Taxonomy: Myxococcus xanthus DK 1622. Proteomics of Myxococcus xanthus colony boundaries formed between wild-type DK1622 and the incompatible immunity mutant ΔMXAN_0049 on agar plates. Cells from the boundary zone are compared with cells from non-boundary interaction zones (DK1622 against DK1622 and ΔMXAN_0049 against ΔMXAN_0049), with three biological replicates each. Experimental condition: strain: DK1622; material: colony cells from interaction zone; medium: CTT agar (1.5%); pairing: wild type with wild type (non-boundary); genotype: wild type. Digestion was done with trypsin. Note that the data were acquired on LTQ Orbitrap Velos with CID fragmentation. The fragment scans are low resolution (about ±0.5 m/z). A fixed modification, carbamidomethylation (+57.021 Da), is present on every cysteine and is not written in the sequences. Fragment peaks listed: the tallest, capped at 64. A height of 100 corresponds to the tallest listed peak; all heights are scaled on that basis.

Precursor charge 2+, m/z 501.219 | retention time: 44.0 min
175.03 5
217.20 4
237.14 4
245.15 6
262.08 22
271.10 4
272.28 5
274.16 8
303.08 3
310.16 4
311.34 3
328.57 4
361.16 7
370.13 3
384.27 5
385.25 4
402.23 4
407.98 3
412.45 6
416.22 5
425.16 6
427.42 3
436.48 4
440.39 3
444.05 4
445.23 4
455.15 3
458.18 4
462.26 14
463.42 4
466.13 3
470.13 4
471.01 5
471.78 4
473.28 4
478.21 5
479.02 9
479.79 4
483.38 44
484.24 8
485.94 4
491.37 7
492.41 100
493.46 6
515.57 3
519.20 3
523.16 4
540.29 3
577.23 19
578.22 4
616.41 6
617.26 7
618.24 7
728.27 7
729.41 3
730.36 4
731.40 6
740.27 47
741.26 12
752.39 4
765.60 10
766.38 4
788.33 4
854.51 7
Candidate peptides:
* FNYDTGER [secure]
Chemical formula: C43H60N12O16; Cleavages seen: 5 of 7; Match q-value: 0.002; Protein match: Cysteine synthase (cysK, Q1DC00); Precursor neutral mass: 1000.423 Da; Specificity: one end was not made by the enzyme; Stretches of unproven order: F1-N2, G6-E7
Peak identities:
175.03,y1
245.15,b2-NH3
262.08,b2
361.16,y3
425.16,b3
462.26,y4
463.42,y4 isotope
492.41,precursor-H2O++
523.16,b4-NH3
540.29,b4
577.23,y5
578.22,y5 isotope
740.27,y6
741.26,y6 isotope